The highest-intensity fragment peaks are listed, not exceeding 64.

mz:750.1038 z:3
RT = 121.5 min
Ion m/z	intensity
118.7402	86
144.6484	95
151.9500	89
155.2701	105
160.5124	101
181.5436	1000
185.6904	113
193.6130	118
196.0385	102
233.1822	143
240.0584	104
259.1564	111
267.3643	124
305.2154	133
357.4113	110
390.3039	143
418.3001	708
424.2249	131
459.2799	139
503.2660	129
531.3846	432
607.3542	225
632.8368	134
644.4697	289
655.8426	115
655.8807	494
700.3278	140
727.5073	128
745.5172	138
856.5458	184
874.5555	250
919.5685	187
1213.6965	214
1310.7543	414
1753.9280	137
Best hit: [+304.2071]-ILLTEPPM[+15.9949]NPTK[+304.2071]NR
Conf.: highly likely, 90%
Calculated monoisotopic mass: 2247.2906 Da
Mass error: -0.5 ppm
Explained intensity: 44%
Backbone bonds with an ion: 6 of 13
Precursor neutral mass: 2247.290 Da
Annotation: {"305.2154": "intact tag", "390.3039": "a1+", "418.3001": "b1+", "531.3846": "b2+", "644.4697": "b3+", "727.5073": "b4-H2O+", "745.5172": "b4+", "856.5458": "b5-H2O+", "874.5555": "b5+", "919.5685": "y5+", "1213.6965": "y8-CH4SO+", "1310.7543": "y9-CH4SO+"}

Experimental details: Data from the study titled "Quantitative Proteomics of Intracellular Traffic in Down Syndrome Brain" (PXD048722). Source organism: Mus musculus. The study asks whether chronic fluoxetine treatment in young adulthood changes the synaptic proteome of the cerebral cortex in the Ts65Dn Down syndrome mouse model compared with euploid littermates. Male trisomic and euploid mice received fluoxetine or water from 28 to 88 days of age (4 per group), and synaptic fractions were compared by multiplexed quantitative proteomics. Cortex synaptic (Triton-insoluble) fraction; urea/thiourea extraction, barocycler trypsin digestion, TMTpro 16plex labelling, high-pH reversed-phase fractionation with concatenation; nanoLC C18 on Orbitrap Eclipse with FAIMS (CV -45/-60/-75), HCD MS2. The sample: strain: Ts65Dn x B6C3F1 offspring; material: cerebral cortex synaptic fraction; extract: Triton-insoluble synaptic fraction. The sample was digested using trypsin.